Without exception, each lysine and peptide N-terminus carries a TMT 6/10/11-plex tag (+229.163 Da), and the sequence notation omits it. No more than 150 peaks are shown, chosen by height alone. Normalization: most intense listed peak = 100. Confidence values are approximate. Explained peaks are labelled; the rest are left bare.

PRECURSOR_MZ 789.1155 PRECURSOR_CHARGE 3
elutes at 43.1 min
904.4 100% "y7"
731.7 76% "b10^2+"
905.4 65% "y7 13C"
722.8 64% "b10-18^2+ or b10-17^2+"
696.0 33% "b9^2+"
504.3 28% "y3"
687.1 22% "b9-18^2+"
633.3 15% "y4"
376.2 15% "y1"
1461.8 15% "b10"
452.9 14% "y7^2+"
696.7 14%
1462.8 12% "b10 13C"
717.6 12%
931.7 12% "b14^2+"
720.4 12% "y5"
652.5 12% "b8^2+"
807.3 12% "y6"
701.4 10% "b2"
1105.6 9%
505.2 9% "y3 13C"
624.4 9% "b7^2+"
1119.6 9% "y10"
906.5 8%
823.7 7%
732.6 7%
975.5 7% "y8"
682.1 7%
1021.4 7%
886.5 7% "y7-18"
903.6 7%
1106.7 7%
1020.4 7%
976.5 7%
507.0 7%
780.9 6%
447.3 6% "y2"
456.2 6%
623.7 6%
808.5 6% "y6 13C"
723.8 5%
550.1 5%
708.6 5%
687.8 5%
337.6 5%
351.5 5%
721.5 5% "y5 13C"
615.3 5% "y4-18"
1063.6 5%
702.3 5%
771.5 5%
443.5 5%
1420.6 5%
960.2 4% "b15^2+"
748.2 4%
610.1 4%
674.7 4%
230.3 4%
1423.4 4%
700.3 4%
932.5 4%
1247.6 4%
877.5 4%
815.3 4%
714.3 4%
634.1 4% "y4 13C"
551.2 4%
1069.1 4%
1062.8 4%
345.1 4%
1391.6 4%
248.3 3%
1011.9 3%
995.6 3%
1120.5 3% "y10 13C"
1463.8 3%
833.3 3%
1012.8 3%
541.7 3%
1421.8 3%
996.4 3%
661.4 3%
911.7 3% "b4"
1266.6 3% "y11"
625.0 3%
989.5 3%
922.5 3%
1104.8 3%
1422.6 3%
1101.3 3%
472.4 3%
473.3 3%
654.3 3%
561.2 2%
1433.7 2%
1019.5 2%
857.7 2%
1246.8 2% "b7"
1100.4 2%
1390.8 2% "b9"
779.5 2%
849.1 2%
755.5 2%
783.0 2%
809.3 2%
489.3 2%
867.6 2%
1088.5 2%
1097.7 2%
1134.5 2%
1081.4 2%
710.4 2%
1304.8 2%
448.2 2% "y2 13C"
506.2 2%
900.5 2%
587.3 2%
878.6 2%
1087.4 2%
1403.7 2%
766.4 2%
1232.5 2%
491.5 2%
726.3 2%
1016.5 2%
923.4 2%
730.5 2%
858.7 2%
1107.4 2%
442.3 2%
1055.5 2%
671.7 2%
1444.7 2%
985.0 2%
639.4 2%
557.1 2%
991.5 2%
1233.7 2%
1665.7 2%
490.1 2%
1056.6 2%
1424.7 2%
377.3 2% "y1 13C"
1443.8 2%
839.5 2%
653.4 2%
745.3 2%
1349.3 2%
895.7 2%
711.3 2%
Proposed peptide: NKPLTSFGSAPSSEGAK
Estimated confidence: 0.99
PTMs: only the fixed ones | Molecular formula: C96[13C]12H176N23[15N]3O32 | Precursor mass error: -0.5 ppm | Backbone bonds with an ion: 13 of 16 | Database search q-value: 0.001 | Protein match: Protein PRRC2C (PRRC2C, Q9Y520) | Protein positions: 2024-2040 | Precursor neutral mass: 2364.325 Da | Termini: one end was not made by the enzyme

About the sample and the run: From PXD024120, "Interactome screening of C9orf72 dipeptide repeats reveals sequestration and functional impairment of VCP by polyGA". Species sampled: Homo sapiens. The enzyme used for digestion was trypsin. Fragmentation by CID; spectra measured on Orbitrap Fusion Lumos. Fragment tolerance: 0.5 m/z.